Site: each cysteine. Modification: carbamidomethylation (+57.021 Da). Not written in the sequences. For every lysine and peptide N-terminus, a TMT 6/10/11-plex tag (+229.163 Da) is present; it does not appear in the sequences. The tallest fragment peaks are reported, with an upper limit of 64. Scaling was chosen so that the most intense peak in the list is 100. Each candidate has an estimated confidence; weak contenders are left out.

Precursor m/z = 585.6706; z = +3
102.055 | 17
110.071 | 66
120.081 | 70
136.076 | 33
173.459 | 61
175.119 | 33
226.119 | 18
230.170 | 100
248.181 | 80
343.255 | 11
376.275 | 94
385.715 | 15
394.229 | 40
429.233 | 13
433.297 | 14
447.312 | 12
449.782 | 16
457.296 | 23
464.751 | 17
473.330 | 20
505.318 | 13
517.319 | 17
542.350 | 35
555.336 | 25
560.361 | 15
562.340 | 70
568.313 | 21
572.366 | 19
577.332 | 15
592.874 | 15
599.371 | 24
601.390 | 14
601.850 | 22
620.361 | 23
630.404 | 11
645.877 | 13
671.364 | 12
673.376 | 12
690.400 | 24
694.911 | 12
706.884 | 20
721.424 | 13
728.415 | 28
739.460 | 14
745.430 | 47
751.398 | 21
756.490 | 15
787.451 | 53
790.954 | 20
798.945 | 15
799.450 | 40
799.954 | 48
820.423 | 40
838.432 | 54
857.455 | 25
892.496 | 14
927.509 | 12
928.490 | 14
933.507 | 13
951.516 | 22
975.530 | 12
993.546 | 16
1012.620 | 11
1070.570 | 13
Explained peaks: y1 +R (175.119), y5 (572.366), y7 +AI (756.490), y9²⁺ +AA (449.782), y14²⁺ (671.364), y15²⁺ +A (706.884), b1 +L (343.255), b4 +AGA (542.350), b5 +G (599.371), b6 +E (728.415), b7 +E (857.455), b8 +A (928.490), b10 +AA (1070.570), b15²⁺ (790.954), y5-NH3 (555.336), y7-NH3 (739.460), immonium E (102.055), cleaved tag (230.170)
Possible sequences:
1. LAGAGEEAAAIGALRR: strong
Modifications: only the fixed ones
Precursor mass error: -5.8 ppm
Intensity explained: 25%
Backbone bonds with an ion: 11 of 15
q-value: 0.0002
Protein: Leukocyte receptor cluster member 9 (LENG9, Q96B70)
Precursor neutral mass: 1753.990 Da
Order not shown by the fragments: G3-A4, G12-R15

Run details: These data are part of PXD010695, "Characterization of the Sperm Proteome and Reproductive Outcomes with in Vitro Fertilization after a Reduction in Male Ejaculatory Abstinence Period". Origin (species): Homo sapiens. Sample details: material: sperm from semen; clinical group: normal. enzyme=trypsin. The instrument in this experiment was Orbitrap Fusion; ions were fragmented by HCD.